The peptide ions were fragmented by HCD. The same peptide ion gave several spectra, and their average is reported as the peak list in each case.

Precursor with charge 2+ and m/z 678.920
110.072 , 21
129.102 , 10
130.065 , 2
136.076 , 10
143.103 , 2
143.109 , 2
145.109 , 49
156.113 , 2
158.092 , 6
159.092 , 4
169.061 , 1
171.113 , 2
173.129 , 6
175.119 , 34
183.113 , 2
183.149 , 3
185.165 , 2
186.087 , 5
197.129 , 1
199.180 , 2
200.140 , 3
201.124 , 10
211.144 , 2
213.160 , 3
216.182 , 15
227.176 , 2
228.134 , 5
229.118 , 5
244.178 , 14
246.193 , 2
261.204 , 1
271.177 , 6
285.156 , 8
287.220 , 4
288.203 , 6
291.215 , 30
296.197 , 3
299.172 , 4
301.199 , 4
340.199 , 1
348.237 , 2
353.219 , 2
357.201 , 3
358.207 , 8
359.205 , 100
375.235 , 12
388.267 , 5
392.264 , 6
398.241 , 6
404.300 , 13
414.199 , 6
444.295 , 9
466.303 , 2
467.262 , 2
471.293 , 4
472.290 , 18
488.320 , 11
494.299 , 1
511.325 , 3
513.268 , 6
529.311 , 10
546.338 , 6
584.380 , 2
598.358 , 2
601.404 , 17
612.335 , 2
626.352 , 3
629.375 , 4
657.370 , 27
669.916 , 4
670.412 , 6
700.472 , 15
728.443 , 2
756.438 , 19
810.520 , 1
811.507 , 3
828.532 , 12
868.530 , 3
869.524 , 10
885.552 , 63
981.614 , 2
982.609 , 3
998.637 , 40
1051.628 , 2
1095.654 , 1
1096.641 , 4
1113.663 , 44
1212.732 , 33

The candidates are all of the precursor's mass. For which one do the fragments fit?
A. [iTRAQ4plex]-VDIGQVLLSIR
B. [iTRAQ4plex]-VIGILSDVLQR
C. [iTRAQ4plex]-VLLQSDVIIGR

[iTRAQ4plex]-VDIGQVLLSIR, listed as A.

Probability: 0.99
Identified fragments:
tag ion	145.11
y1-NH3	158.09
internal IG	171.11
internal LS-CO	173.13
y1	175.12
internal LS-H2O	183.11
internal VL-CO	185.17
internal GQ	186.09
internal LL-CO	199.18
internal QV-CO	200.14
internal LS	201.12
internal VL	213.16
a1	216.18
internal LL	227.18
internal QV	228.13
internal DI	229.12
b1	244.18
y2-NH3	271.18
internal GQV	285.16
y2	288.20
internal IGQ	299.17
y3-NH3	358.21
b2	359.21
y3	375.24
internal IGQV	398.24
internal DIGQ	414.20
a3	444.30
y4-NH3	471.29
b3	472.29
y4	488.32
b4	529.31
y5-NH3	584.38
y5	601.40
a5	629.38
b5	657.37
precursor-H2O^2+	669.92
precursor-NH3^2+	670.41
y6	700.47
a6	728.44
b6	756.44
y7-H2O	810.52
y7-NH3	811.51
y7	828.53
y8-NH3	868.53
b7	869.52
y8	885.55
y9-NH3	981.61
b8	982.61
y9	998.64
b9-H2O	1051.63
y10-H2O	1095.65
y10-NH3	1096.64
y10	1113.66